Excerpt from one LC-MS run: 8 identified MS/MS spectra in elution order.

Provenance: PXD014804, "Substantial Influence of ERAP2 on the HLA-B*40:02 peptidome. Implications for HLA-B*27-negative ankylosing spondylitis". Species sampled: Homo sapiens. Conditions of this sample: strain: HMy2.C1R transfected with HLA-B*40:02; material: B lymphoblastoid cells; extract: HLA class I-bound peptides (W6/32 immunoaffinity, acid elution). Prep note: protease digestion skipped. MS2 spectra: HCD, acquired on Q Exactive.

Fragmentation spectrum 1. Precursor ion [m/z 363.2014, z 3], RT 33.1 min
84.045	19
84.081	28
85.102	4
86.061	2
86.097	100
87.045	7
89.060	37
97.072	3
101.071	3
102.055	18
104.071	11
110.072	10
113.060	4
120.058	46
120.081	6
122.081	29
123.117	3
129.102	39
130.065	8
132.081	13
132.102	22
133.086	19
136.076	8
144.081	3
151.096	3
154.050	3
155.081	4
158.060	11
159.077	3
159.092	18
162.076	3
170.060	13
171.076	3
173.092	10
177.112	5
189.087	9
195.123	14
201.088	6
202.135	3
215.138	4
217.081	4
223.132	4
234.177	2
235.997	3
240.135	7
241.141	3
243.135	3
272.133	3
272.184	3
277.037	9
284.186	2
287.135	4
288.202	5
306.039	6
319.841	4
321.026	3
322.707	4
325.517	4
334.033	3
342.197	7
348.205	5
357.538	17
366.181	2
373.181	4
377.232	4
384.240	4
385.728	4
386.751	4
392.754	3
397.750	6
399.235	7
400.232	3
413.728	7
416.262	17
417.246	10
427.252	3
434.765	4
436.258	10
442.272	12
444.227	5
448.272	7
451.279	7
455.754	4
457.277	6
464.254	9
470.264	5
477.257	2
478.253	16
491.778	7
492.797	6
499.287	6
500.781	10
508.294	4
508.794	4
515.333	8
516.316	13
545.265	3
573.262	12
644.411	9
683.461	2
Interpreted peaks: 132.102: y1 +L; 288.202: y2 +R; 416.262: y3 +Q; 515.333: y4 +V; 436.258: y7++ +RAE; 500.781: y8++ +E; 217.081: b2 +SE; 373.181: b3 +R; 444.227: b4 +A; 573.262: b5 +E; 287.135: b5++; 399.235: y3-NH3; 427.252: y7-H2O++; 491.778: y8-H2O++; 189.087: a2; 545.265: a5; 84.045: immonium E-H2O; 86.097: immonium L/I; 101.071: immonium Q; 102.055: immonium E
Candidate peptides: {"SERAEVQRL": "confident"}
Modified residues: none
Chemical formula: C44H78N16O16

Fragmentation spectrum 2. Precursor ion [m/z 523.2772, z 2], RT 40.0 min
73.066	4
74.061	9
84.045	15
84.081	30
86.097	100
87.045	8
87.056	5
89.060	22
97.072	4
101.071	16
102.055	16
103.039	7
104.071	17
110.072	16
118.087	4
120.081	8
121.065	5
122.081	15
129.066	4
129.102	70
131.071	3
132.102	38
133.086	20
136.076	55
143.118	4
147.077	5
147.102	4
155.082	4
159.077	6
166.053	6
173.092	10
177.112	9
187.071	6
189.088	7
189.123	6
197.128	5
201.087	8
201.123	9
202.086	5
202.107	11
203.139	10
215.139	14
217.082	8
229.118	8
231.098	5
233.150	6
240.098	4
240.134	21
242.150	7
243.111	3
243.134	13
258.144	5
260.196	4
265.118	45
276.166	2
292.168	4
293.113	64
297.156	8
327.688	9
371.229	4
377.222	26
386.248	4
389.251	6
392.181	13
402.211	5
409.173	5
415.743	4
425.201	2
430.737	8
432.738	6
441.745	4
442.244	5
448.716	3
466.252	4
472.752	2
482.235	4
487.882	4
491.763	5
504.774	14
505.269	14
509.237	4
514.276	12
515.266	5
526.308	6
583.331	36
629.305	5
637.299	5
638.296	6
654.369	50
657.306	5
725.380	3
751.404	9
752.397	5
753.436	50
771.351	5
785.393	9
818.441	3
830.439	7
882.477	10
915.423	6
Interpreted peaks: 276.166: y2 +RT; 389.251: y3 +L; 526.308: y4 +H; 583.331: y5 +G; 292.168: y5++; 654.369: y6 +A; 327.688: y6++; 753.436: y7 +V; 377.222: y7++; 882.477: y8 +E; 441.745: y8++; 293.113: b2 +YE; 392.181: b3 +V; 657.306: b6 +AGH; 102.055: y1-H2O; 432.738: y8-H2O++; 265.118: a2; 629.305: a6; 101.071: internal-AG-CO; 129.066: internal-AG; 201.123: internal-EV-CO; 229.118: internal-EV; 74.061: immonium T; 84.045: immonium E-H2O; 86.097: immonium L/I; 110.072: immonium H; 136.076: immonium Y
Candidate peptides: {"YEVAGHLRT": "confident"}
Modified residues: none
Chemical formula: C46H72N14O14

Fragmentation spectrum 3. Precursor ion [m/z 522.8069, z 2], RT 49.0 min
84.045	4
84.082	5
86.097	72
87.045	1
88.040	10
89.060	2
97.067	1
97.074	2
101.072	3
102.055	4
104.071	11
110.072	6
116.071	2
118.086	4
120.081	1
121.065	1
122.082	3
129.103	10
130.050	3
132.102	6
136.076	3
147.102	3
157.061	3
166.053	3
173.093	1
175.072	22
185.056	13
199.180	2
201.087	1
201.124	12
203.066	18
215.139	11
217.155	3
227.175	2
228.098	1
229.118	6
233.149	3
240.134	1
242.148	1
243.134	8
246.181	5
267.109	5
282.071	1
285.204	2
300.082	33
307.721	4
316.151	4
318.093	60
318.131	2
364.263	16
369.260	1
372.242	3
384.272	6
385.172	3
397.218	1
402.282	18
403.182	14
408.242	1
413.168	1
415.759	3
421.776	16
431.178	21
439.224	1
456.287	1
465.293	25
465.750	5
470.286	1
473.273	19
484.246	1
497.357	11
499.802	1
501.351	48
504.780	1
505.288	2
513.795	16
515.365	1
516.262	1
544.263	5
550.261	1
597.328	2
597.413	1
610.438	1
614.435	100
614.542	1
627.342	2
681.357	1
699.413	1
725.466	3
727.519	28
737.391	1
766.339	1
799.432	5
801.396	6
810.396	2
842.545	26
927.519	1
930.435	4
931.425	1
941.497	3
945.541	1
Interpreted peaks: 118.086: y1 +V; 246.181: y2 +K; 402.282: y3 +R; 501.351: y4 +V; 614.435: y5 +L; 307.721: y5++; 727.519: y6 +I; 364.263: y6++; 842.545: y7 +D; 421.776: y7++; 465.293: y8++ +S; 203.066: b2 +DS; 318.093: b3 +D; 431.178: b4 +I; 544.263: b5 +L; 799.432: b7 +VR; 927.519: b8 +K; 384.272: y3-H2O; 597.413: y5-NH3; 456.287: y8-H2O++; 185.056: b2-H2O; 300.082: b3-H2O; 413.168: b4-H2O; 88.040: a1; 175.072: a2; 403.182: a4; 199.180: internal-IL-CO; 201.124: internal-DI-CO; 227.175: internal-IL; 229.118: internal-DI; 285.204: internal-RK; 316.151: internal-SDI; 369.260: internal-LVR; 497.357: internal-LVRK; 84.082: immonium K-NH3; 86.097: immonium L/I
Candidate peptides: {"DSDILVRKV": "confident"}
Modified residues: none
Chemical formula: C45H81N13O15

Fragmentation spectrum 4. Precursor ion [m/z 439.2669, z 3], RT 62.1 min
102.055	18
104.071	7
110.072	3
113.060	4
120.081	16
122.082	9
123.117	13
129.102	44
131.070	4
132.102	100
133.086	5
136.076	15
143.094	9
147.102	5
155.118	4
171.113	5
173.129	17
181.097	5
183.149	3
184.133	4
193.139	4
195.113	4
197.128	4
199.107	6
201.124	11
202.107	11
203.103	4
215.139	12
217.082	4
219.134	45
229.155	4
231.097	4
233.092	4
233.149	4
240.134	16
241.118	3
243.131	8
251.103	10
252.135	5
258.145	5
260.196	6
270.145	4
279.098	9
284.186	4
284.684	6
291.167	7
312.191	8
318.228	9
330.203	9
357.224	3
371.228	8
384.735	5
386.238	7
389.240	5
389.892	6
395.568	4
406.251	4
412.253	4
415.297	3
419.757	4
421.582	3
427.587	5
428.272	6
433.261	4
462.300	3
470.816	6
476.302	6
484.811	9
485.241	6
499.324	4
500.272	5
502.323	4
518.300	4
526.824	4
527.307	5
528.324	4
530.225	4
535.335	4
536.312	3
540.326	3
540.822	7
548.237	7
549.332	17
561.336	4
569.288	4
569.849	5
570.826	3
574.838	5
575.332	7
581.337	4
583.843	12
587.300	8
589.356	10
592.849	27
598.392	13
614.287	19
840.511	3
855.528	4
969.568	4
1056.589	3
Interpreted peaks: 132.102: y1 +L; 219.134: y2 +S; 258.145: b2 +KE; 386.238: b3 +K; 499.324: b4 +L; 598.392: b5 +V; 855.528: b7 +KE; 428.272: b7++; 484.811: b8++ +I; 549.332: b9++ +E; 592.849: b10++ +S; 201.124: y2-H2O; 240.134: b2-H2O; 241.118: b2-NH3; 419.757: b7-NH3++; 476.302: b8-NH3++; 540.326: b9-H2O++; 540.822: b9-NH3++; 583.843: b10-H2O++; 433.261: precursor-H2O+++; 371.228: internal-EKL; 500.272: internal-KEIE; 102.055: immonium E
Candidate peptides: {"KEKLVKEIESL": "confident"}
Modified residues: none
Chemical formula: C59H106N14O19

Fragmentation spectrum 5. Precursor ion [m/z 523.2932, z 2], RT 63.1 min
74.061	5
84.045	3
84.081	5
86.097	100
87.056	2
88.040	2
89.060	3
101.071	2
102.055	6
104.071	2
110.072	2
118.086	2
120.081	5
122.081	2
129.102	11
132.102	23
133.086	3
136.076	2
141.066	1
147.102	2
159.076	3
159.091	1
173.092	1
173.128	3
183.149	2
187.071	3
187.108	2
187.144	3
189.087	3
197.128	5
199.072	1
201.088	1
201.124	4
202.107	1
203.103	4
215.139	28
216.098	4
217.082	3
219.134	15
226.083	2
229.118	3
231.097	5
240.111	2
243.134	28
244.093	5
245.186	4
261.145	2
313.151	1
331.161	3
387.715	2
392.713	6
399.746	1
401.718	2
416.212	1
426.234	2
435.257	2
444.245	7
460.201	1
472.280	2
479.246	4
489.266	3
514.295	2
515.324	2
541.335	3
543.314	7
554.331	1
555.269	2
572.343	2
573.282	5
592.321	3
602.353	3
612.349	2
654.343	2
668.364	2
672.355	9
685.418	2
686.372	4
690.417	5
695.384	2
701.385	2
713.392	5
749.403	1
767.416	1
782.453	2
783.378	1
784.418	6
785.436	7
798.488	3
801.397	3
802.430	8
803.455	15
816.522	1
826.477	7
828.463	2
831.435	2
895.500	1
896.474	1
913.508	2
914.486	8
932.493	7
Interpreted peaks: 132.102: y1 +I; 261.145: y2 +E; 803.455: y7; 932.493: y8 +E; 243.134: b2 +IE; 573.282: b5 +SDK; 686.372: b6 +I; 785.436: b7 +V; 914.486: b8 +E; 555.269: b5-H2O; 668.364: b6-H2O; 896.474: b8-H2O; 215.139: a2; 514.295: precursor-H2O++; 189.087: internal-ES-CO; 199.072: internal-ES-H2O; 201.124: internal-VE-CO; 217.082: internal-ES; 229.118: internal-VE; 313.151: internal-SDK-H2O; 331.161: internal-SDK; 444.245: internal-SDKI; 460.201: internal-ESDK; 84.045: immonium E-H2O; 84.081: immonium K-NH3; 86.097: immonium L/I; 88.040: immonium D; 102.055: immonium E
Candidate peptides: {"IESDKIVEI": "probable"}
Modified residues: none
Chemical formula: C46H80N10O17

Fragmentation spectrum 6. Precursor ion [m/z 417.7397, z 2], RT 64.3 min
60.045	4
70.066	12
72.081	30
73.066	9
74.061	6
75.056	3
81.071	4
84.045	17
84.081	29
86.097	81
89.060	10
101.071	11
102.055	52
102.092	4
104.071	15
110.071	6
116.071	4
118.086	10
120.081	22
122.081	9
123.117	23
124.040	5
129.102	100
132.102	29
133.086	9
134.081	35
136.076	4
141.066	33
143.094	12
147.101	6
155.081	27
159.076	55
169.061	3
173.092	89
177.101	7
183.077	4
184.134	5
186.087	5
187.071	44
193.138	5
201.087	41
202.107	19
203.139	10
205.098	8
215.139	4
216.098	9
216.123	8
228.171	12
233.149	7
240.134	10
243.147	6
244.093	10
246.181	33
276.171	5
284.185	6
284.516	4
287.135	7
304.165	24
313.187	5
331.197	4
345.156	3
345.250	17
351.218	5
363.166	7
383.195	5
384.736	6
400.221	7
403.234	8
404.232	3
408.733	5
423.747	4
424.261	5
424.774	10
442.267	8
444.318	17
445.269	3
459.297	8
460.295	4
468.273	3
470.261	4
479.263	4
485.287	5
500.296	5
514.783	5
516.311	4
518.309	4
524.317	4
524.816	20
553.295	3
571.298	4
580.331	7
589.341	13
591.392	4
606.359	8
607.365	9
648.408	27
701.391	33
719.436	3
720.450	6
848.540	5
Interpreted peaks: 118.086: y1 +V; 246.181: y2 +K; 345.250: y3 +V; 444.318: y4 +V; 591.392: y5 +F; 648.408: y6 +G; 187.071: b2 +GE; 244.093: b3 +G; 228.171: y2-H2O; 169.061: b2-H2O; 159.076: a2; 216.098: a3; 408.733: precursor-H2O++; 304.165: internal-GFV; 403.234: internal-GFVV; 72.081: immonium V; 84.045: immonium E-H2O; 84.081: immonium K-NH3; 102.055: immonium E; 120.081: immonium F
Candidate peptides: {"GEGFVVKV": "confident"}
Modified residues: none
Chemical formula: C39H63N9O11

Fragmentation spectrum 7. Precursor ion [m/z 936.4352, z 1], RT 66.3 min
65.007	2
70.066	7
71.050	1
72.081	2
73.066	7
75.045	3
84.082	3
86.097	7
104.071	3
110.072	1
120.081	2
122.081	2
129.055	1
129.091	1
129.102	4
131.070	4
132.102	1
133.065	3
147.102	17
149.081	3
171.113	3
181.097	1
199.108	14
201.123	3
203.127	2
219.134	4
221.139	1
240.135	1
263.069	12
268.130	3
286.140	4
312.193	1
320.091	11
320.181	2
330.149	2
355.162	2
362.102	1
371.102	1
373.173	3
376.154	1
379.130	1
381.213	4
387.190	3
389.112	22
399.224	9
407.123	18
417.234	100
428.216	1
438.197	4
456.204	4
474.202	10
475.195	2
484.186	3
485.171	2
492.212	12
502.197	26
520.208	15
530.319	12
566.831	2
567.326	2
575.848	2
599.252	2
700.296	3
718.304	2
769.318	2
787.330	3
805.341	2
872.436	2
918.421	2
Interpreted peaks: 132.102: y1 +L; 219.134: y2 +S; 320.181: y3 +T; 417.234: y4 +P; 530.319: y5 +L; 263.069: b2 +M[Oxidation]D; 320.091: b3 +G; 407.123: b4 +S; 520.208: b5 +L; 718.304: b7 +PT; 805.341: b8 +S; 201.123: y2-H2O; 399.224: y4-H2O; 389.112: b4-H2O; 502.197: b5-H2O; 599.252: b6-H2O; 700.296: b7-H2O; 787.330: b8-H2O; 379.130: a4; 492.212: a5; 872.436: precursor-CH4SO; 918.421: precursor-H2O; 171.113: internal-PT-CO; 181.097: internal-PT-H2O; 199.108: internal-PT; 268.130: internal-PTS-H2O; 286.140: internal-PTS; 312.193: internal-LPT; 373.173: internal-DGSL; 70.066: immonium P; 86.097: immonium L/I
Candidate peptides: {"M[Oxidation]DGSLPTSL": "confident"}
Modified residues: oxidation on M1
Chemical formula: C38H65N9O16S

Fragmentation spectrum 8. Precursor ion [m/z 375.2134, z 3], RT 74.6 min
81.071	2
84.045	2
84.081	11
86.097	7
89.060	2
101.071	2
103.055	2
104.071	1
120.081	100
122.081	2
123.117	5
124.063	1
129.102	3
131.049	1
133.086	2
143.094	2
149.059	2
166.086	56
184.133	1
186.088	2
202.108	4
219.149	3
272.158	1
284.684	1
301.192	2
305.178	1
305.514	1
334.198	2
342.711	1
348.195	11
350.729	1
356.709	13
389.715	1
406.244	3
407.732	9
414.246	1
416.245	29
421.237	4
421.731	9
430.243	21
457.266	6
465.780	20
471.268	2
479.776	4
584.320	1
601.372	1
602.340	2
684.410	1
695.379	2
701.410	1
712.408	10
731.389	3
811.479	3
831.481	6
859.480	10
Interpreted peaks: 166.086: y1 +F; 414.246: b3 +KER; 712.408: b6 +IGQ; 356.709: b6++; 859.480: b7 +F; 430.243: b7++; 479.776: b8++ +V; 695.379: b6-NH3; 348.195: b6-NH3++; 421.237: b7-H2O++; 421.731: b7-NH3++; 471.268: b8-NH3++; 684.410: a6; 831.481: a7; 186.088: internal-GQ; 84.045: immonium E-H2O; 84.081: immonium K-NH3; 86.097: immonium L/I; 101.071: immonium Q; 120.081: immonium F
Candidate peptides: {"KERIGQFVF": "confident"}
Modified residues: none
Chemical formula: C53H82N14O13